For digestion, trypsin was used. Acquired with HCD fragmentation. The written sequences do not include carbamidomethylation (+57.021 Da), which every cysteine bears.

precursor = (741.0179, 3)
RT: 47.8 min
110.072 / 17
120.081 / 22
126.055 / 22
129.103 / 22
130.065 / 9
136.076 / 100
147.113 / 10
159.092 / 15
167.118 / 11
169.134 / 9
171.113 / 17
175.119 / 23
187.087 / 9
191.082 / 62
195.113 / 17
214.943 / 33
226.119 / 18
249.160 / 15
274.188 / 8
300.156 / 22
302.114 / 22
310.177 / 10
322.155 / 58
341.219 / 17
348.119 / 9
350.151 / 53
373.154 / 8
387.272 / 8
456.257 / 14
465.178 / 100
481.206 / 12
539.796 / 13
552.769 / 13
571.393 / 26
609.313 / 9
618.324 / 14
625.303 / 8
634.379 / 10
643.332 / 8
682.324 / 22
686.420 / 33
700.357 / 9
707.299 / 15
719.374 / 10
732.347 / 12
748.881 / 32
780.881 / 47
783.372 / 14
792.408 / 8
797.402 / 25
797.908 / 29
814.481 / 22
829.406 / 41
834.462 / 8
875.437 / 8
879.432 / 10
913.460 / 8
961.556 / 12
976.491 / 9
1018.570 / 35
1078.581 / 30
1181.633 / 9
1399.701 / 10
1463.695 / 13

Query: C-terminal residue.
It is lysine (K).

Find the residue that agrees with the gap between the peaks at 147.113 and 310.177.
The separation is 163.064, consistent with tyrosine (Y) at residue mass 163.063.

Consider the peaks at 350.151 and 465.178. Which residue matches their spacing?
The residue matching the gap of 115.027 is aspartate (D), residue mass 115.027.

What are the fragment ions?
| m/z | ion |
|---|---|
| 110.072 | imm. H |
| 120.081 | imm. F |
| 129.103 | y1-H2O |
| 136.076 | imm. Y |
| 147.113 | y1 |
| 159.092 | imm. W |
| 167.118 | internal PP-CO |
| 195.113 | internal PP |
| 302.114 | internal WD |
| 310.177 | y2 |
| 322.155 | a2 |
| 350.151 | b2 |
| 373.154 | internal PM[Oxidation]Q |
| 465.178 | b3 |
| 618.324 | y5-CH4SO |
| 625.303 | internal PPPGFE |
| 682.324 | y5 |
| 719.374 | y6-CH4SO |
| 748.881 | y13-CH4SO++ |
| 780.881 | y13++ |
| 783.372 | y6 |
| 829.406 | y14++ |
| 879.432 | y7-NH3 |
| 1399.701 | y12-CH4SO |
| 1463.695 | y12 |

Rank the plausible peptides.
* YWDVPPPGFEHITPM[Oxidation]QYK, confident, 99%